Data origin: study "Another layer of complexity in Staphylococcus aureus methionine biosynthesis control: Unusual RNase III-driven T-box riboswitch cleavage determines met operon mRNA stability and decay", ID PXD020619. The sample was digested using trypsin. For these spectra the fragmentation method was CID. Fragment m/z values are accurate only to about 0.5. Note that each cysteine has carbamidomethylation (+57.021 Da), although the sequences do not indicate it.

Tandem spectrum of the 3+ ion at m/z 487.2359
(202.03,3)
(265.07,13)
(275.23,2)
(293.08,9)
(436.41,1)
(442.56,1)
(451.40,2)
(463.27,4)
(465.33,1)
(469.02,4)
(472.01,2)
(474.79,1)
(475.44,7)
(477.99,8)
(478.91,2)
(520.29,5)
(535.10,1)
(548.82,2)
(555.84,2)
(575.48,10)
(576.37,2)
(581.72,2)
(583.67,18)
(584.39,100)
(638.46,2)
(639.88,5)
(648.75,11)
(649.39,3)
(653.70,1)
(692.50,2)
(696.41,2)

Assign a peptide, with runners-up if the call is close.
- YEGANPTGSFK(+8)DR(+10) (confident, 99%)

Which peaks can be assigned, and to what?
a2 265.07
b2 293.08
y8 2+ 463.27
y9 2+ 520.29
y10 2+ 555.84
y11-H2O 2+ 575.48
y11 2+ 584.39
y12-H2O 2+ 639.88
y12 2+ 648.75

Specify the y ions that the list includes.
y8, y9, y10, y11 and y12.

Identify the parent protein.
Threonine synthase (thrC, A0A0H3KG89), residues 51 to 63.